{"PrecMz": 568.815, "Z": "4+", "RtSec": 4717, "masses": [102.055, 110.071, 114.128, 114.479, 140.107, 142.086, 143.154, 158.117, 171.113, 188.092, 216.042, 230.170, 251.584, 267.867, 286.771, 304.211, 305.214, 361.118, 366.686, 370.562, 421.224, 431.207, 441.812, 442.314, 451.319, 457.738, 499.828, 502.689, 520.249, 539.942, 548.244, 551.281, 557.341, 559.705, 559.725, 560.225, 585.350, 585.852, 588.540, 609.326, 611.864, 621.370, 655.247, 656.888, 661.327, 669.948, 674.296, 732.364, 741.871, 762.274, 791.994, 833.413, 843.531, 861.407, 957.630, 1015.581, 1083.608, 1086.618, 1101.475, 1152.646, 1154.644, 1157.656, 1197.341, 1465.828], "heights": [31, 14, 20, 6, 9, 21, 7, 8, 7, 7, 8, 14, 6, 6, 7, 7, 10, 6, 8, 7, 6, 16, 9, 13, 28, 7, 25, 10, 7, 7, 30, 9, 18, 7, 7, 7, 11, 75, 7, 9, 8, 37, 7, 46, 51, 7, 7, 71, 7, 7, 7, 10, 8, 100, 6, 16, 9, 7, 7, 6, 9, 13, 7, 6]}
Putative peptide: [+304.2071]-Y[+79.9663]LAEVAAGDDK[+304.2071]K[+304.2071]
Certainty: very strong
Not ruled out: nothing close
PTMs: a TMTpro tag on the N-terminus, phosphorylation on Y1, a TMTpro tag on K11 and a TMTpro tag on K12 | Formula: C80[13C]21H166N17[15N]6O32P | Calculated mass: 2271.2334 Da | Matched intensity: 58% | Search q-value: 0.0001 | Protein match: 14-3-3 protein zeta/delta (YWHAZ, P63104) | Position in protein: 128-139 | Protein's organism: Homo sapiens | Measured neutral mass: 2271.231 Da | Order not fixed by the main ion series: none
Matched peaks:
| m/z | ion |
|---|---|
| 451.319 | y1 |
| 442.314 | y2^2 |
| 499.828 | y3^2 |
| 557.341 | y4^2 |
| 585.852 | y5^2 |
| 621.370 | y6^2 |
| 656.888 | y7^2 |
| 548.244 | b1 |
| 661.327 | b2 |
| 732.364 | b3 |
| 861.407 | b4 |
| 520.249 | a1 |
| 833.413 | a4 |
| 171.113 | int. VA |
| 102.055 | Imm-E |
| 216.042 | Imm-Y(ph) |
| 305.214 | cleaved tag |

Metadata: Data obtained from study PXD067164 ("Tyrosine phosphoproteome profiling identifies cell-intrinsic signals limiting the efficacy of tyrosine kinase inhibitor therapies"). Species sampled: Homo sapiens. Recorded for this sample: material: cultured cancer cells; medium: RPMI-1640 with 10% FBS; extract: phosphotyrosine peptide immunoprecipitation then Fe-NTA enrichment. Digestion of the proteins employed trypsin. MS2 spectra: HCD, acquired on Orbitrap Exploris 480.